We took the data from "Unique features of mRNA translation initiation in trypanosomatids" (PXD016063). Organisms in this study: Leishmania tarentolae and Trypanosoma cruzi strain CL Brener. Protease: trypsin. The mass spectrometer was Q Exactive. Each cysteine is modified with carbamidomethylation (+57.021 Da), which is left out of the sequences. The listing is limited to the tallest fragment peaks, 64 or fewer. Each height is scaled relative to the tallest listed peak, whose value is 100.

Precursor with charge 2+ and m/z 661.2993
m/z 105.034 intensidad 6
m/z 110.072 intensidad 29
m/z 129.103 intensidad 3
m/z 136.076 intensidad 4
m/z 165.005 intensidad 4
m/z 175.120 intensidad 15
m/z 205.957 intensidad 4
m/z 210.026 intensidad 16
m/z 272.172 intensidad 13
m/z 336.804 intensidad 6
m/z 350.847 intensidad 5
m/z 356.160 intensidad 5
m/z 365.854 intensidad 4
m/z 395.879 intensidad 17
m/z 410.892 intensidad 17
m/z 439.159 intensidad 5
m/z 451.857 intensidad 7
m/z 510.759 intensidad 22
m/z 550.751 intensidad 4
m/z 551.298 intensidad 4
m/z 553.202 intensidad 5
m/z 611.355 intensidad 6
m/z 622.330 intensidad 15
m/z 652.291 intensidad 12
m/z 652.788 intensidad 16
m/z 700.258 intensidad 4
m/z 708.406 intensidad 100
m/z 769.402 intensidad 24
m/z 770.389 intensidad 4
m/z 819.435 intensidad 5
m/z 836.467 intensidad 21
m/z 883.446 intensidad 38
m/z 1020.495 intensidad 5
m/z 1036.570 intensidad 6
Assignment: DADHNFANYVR
Confidence in the match: secure, 99%
Modified residues: none | Formula: C57H80N18O19 | Error: -0.5 ppm | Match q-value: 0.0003
What each peak is: 110.072 = imm H, 136.076 = imm Y, 175.120 = y(1), 439.159 = b(4), 510.759 = y(8)^2, 551.298 = y(4), 553.202 = b(5), 622.330 = y(5), 652.291 = precursor-H2O^2, 652.788 = precursor-NH3^2, 769.402 = y(6), 883.446 = y(7), 1020.495 = y(8)